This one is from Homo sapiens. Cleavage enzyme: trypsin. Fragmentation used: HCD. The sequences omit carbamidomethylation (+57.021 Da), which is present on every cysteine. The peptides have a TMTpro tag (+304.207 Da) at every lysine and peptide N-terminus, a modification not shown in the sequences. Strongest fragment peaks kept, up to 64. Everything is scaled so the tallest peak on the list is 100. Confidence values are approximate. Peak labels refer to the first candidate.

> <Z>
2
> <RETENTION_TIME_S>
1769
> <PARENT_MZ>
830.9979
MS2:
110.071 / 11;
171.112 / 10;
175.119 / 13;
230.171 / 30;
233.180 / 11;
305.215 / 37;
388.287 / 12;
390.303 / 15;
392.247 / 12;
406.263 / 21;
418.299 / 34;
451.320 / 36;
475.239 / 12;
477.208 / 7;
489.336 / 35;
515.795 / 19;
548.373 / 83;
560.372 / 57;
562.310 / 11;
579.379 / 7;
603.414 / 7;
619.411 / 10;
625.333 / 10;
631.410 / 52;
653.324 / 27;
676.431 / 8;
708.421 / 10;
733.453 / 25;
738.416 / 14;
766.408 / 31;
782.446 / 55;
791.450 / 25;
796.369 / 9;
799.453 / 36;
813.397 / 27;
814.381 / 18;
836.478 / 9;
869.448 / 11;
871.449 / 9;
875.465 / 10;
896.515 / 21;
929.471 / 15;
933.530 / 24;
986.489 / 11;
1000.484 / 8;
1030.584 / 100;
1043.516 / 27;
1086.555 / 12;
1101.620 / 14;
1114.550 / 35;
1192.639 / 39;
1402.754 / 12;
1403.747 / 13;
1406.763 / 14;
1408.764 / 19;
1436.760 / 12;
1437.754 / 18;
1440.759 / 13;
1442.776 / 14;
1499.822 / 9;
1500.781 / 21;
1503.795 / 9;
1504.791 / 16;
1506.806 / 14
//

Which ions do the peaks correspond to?
y1 (451.32), y2 (579.38), y3 (708.42), y4 (836.48), y5 (933.53), y6 (1030.58), y6^2 (515.80), y7 (1101.62), b1 (418.30), b2 (489.34), b3 (560.37), b4 (631.41), a1 (390.30), a4 (603.41), tag ion (305.22)

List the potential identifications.
LAAAPPQEQK (prob. 0.99)